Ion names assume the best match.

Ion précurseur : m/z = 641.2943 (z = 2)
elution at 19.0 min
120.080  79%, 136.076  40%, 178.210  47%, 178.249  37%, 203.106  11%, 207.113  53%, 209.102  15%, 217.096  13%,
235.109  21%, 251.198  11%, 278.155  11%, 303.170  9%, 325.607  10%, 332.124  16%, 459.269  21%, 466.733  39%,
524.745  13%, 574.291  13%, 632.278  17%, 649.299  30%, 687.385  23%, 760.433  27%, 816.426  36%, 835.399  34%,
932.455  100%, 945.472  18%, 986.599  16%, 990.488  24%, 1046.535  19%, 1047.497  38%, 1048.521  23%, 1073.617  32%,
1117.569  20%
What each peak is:
278.155 y2 +MK
649.299 y5 +QQD
835.399 y7 +SV
932.455 y8 +P
466.733 y8^2
1047.497 y9 +D
235.109 b2 +FS
217.096 b2-H2O
332.124 b3-H2O
207.113 a2
120.080 imm. F
First choice: FSDPSVQQDMK 99%
Chemical formula: C54H84N14O20S
Calculated monoisotopic mass: 1280.5707 Da
Precursor mass error: +2.6 ppm
Intensity explained: 47%
Backbone bonds with an ion: 5 of 10
Order not shown by the fragments: F1-S2, S5-V6, Q7-D9, M10-K11

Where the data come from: Sample: Pyropia haitanensis. The digest was prepared with trypsin. Acquired on Orbitrap Fusion Lumos with HCD.